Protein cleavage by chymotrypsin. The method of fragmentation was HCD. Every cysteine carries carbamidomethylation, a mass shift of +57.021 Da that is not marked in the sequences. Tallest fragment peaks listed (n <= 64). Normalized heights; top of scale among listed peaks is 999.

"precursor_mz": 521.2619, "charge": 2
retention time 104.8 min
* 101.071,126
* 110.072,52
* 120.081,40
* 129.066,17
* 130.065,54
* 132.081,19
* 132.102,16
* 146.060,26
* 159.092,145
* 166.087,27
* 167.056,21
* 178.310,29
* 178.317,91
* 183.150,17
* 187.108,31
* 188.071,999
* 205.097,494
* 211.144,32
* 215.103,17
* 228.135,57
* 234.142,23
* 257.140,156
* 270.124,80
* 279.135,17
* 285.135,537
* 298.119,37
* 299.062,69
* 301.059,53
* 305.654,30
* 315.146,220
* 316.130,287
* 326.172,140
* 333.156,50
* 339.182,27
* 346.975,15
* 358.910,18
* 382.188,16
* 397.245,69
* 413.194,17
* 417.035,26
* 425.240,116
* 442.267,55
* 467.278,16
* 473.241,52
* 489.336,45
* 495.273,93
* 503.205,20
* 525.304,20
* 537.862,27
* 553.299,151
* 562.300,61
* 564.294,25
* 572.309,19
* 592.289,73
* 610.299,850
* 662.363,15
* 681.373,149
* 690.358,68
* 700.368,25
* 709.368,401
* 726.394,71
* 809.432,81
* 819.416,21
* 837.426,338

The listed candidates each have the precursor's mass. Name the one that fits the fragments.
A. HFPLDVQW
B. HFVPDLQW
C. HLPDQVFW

A fits best. Matched b and y ions per candidate: 9 for A, 5 for B and 3 for C.

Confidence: very strong, 99%
Peak annotations: 101.071 immonium Q | 110.072 immonium H | 120.081 immonium F | 159.092 immonium W | 183.150 PL-CO internal | 187.108 DV-CO internal | 205.097 y1 | 211.144 PL internal | 215.103 DV internal | 228.135 VQ internal | 257.140 a2 | 285.135 b2 | 305.654 b5(2+) | 315.146 y2-H2O | 316.130 y2-NH3 | 326.172 PLD internal | 333.156 y2 | 382.188 b3 | 425.240 PLDV internal | 467.278 a4 | 473.241 FPLD internal | 495.273 b4 | 553.299 PLDVQ internal | 592.289 b5-H2O | 610.299 b5 | 681.373 a6 | 709.368 b6 | 809.432 a7 | 819.416 b7-H2O | 837.426 b7